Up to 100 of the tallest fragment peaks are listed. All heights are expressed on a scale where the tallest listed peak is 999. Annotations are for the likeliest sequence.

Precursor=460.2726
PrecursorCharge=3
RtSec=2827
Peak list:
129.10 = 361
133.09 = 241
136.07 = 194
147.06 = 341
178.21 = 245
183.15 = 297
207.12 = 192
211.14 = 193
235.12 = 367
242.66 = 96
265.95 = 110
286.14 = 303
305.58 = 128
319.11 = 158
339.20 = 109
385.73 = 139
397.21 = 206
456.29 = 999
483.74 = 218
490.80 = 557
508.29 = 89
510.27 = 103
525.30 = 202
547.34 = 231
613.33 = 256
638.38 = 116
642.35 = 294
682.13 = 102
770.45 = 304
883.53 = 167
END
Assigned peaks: 456.29 -> y4 | 642.35 -> y6 | 770.45 -> y7 | 385.73 -> y7++ | 883.53 -> y8 | 490.80 -> y9++ | 547.34 -> y10++ | 286.14 -> b3 | 183.15 -> int LP-CO | 211.14 -> int LP | 397.21 -> int ADPL | 525.30 -> int PLKAD
Assignment: DGILPLKADPLAR [near certain]
Mods: none; Formula: C62H107N17O18; Calculated mass: 1377.7980 Da; Precursor mass error: -1.5 ppm; Matched intensity: 53%; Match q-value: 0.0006; Observed mass: 1377.796 Da; Order not shown by the fragments: D1-I3, A8-D9, P10-R13

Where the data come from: Peptides were produced with trypsin as the protease. Fragmentation by HCD; spectra measured on Orbitrap Fusion Lumos.